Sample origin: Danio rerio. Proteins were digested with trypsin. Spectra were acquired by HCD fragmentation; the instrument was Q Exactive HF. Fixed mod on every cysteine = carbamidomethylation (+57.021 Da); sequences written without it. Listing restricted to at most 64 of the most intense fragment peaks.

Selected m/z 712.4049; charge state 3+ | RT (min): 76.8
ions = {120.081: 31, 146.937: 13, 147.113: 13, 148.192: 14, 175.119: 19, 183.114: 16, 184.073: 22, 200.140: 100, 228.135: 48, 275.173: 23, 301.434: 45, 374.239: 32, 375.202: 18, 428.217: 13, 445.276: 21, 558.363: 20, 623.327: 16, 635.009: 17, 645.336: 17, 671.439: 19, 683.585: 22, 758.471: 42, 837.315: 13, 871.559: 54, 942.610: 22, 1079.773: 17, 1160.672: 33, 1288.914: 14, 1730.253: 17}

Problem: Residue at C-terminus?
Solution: The residue is lysine (K).

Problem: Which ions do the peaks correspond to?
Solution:
- y1 +K, 147.113
- y3 +GA, 275.173
- y4 +V, 374.239
- y5 +A, 445.276
- y6 +L, 558.363
- y7 +L, 671.439
- y8 +S, 758.471
- y9 +L, 871.559
- y10 +A, 942.610
- y12 +SM, 1160.672
- b2 +NI, 228.135
- b3 +F, 375.202
- a2, 200.140
- Imm-F, 120.081

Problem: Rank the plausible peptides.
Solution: NIFFSPVGISMALSLLAVGAK
Assignment confidence: confident, 99%

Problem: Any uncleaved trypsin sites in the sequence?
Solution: There are none.

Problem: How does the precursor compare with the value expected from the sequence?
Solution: Referenced to the computed m/z of 712.4026, the error is +3.2 ppm.

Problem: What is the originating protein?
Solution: Serine (Or cysteine) proteinase inhibitor, clade A (Alpha-1 antiproteinase, antitrypsin), member 1, like precursor (serpina1l, A0A8N7V0N1), residues 91 to 111; number of other genes with the same peptide: 1.